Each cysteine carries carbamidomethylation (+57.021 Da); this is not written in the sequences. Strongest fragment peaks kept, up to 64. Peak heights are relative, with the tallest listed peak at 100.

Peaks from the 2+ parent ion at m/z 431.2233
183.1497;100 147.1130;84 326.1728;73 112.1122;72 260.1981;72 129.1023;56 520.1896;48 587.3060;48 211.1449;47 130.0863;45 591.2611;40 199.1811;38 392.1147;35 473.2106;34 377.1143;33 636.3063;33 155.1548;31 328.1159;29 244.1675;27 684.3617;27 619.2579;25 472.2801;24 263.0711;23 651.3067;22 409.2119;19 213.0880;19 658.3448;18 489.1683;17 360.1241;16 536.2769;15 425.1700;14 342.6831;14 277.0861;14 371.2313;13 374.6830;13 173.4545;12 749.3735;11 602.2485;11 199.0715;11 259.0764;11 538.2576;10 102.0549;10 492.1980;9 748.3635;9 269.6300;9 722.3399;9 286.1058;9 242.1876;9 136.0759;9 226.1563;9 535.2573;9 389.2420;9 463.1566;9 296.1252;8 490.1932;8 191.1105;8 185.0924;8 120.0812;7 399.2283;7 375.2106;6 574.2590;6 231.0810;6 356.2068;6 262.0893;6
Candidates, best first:
#1 [Delta:H(2)C(2)]-IADM[Oxidation]EIK (90%)
Mods: an acetaldehyde adduct on the N-terminus and oxidation on M4
Calculated mass: 860.4314 Da
Matched intensity: 59%
Bonds covered: 6 of 6
Protein: Acyl-CoA dehydrogenase, C-terminal domain protein (acdA, D5REL3)
Protein positions: 283-289
Precursor neutral mass: 860.432 Da
Annotated peaks:
- y1, 147.1130
- y2, 260.1981
- y3, 389.2420
- y4, 536.2769
- y5, 651.3067
- y6, 722.3399
- b2, 211.1449
- b3, 326.1728
- b4, 473.2106
- b5, 602.2485
- y1-H2O, 129.1023
- y1-NH3, 130.0863
- y2-H2O, 242.1876
- y3-H2O, 371.2313
- y4-CH4SO, 472.2801
- y5-CH4SO, 587.3060
- y6-CH4SO, 658.3448
- b4-CH4SO, 409.2119
- a1, 112.1122
- a2, 183.1497
- a5, 574.2590
- precursor-CH4SO(2+), 399.2283
- int M[Oxidation]E-H2O, 259.0764
- int DM[Oxidation], 263.0711
- int M[Oxidation]E, 277.0861
- int DM[Oxidation]E, 392.1147
- imm(E), 102.0549

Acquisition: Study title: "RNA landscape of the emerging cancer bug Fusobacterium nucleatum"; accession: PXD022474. The biological material was derived from Fusobacterium nucleatum subsp. nucleatum ATCC 23726. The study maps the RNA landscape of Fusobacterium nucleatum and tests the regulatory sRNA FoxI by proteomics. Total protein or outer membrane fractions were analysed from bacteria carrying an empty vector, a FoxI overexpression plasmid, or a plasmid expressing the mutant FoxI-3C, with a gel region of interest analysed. Experimental condition: strain: ATCC 23726. Protease used: trypsin. Instrument: Orbitrap Fusion, HCD.